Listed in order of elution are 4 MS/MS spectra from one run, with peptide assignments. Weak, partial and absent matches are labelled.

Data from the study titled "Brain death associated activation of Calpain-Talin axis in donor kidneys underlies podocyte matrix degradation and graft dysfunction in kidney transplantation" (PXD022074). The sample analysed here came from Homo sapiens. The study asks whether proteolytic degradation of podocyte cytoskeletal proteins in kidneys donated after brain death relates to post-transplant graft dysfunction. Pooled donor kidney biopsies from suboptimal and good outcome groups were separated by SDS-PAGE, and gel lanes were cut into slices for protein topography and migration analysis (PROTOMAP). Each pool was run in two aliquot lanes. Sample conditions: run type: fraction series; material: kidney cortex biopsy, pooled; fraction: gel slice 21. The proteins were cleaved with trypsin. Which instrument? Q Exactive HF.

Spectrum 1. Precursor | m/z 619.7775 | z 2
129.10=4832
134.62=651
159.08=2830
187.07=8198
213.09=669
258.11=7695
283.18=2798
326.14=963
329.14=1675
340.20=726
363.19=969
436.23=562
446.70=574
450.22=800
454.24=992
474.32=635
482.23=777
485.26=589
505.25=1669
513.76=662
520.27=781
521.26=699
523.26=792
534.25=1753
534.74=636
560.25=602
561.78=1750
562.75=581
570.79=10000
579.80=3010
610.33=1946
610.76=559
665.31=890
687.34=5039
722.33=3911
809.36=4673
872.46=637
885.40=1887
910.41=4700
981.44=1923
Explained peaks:
  187.07 b2
  258.11 b3
  129.10 y1-H2O
  910.41 y10
  809.36 y9
  722.33 y8
  159.08 a2
  981.44 y11
  329.14 b4
  363.19 y3
  665.31 y7
  450.22 y4
  482.23 y11-H2O^2
  521.26 y5
  446.70 y10-H2O^2
Proposed peptide: DAAATSGGSASSEK [almost certain, 99%]

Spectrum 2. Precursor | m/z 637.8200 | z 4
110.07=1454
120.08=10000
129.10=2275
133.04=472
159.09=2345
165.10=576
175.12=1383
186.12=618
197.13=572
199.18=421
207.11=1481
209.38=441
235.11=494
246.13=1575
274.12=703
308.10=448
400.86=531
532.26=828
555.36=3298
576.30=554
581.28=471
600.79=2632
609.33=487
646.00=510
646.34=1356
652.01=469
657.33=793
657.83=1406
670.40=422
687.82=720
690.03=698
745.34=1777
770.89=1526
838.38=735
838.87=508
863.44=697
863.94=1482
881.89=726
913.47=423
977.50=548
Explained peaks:
  120.08 Imm-F
  600.79 y11^2
  246.13 internal C[Carbamidomethyl]I-CO
  770.89 b14^2
  863.94 y16^2 isotope
  110.07 Imm-H
  657.83 y12^2 isotope
  175.12 y1
  532.26 y10^2
  657.33 y12^2
  274.12 internal C[Carbamidomethyl]I
  863.44 y16^2
  186.12 internal GK
  977.50 y18^2
  400.86 y11^3
  133.04 Imm-C(cam)
  652.01 y18^3
  308.10 internal FC[Carbamidomethyl]
Proposed peptide: GDFC[Carbamidomethyl]IEVGKNLIHGSDSVESARR at M+2 [highly likely, 90%]

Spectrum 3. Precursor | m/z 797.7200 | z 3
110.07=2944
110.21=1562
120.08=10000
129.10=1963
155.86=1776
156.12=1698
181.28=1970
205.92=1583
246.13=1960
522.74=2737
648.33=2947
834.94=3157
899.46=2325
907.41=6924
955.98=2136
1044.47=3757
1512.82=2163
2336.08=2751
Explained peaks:
  120.08 Imm-F
  907.41 y9
  1044.47 y10
  834.94 y16^2
  648.33 y6
  110.07 Imm-H
  522.74 y10^2
  899.46 y17^2
  955.98 y18^2
Proposed peptide: GDFC[Carbamidomethyl]IEVGKNLIHGSDSVESAR at M+1 [highly likely, 90%]

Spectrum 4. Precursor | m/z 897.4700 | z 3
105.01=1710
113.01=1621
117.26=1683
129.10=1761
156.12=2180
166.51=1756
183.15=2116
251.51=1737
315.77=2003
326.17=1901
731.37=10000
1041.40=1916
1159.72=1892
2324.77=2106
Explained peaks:
  731.37 b6
Proposed peptide: KQITMEELVRSQVMDEATALQLR at M+1 [about even, 45%]; alternatively KQITMEELVRSQ[Deamidated]VMDEATALQLR [less likely, 5%]; alternatively KQITMEELVRSQVMDEATALQ[Deamidated]LR [less likely, 5%]
The extra dalton could be deamidation or an isotope peak.